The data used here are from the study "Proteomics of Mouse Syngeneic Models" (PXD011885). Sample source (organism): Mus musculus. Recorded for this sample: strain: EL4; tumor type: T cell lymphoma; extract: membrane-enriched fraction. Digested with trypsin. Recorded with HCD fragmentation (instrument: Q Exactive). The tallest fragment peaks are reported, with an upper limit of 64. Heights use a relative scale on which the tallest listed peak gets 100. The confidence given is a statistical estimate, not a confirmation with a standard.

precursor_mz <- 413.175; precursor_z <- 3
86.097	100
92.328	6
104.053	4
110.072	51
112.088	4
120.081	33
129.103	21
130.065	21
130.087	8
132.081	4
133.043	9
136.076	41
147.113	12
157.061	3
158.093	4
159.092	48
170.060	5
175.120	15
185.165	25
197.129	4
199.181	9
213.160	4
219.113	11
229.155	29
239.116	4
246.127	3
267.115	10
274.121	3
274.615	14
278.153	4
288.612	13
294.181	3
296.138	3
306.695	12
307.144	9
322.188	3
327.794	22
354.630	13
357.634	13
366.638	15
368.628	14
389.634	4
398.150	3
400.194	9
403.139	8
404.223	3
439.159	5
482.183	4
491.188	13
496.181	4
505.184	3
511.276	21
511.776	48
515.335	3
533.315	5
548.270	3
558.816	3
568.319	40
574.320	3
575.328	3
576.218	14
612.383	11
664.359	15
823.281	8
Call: HEDGHC(cam)SWPL (confidence 95%)
Modified residues: carbamidomethylation on C6 | Formula: C53H72N16O17S | Theoretical neutral mass: 1236.4982 Da | Intensity explained: 36% | Order not shown by the fragments: H1-G4, P9-L10
Ions assigned: 86.097 Imm-L/I, 110.072 Imm-H, 133.043 Imm-C(cam), 159.092 Imm-W, 229.155 y2, 239.116 a2, 288.612 b5^2+, 368.628 b6^2+, 403.139 b7-H2O^2+, 439.159 b4, 496.181 b8-H2O^2+, 505.184 b8^2+, 576.218 b5, 823.281 b7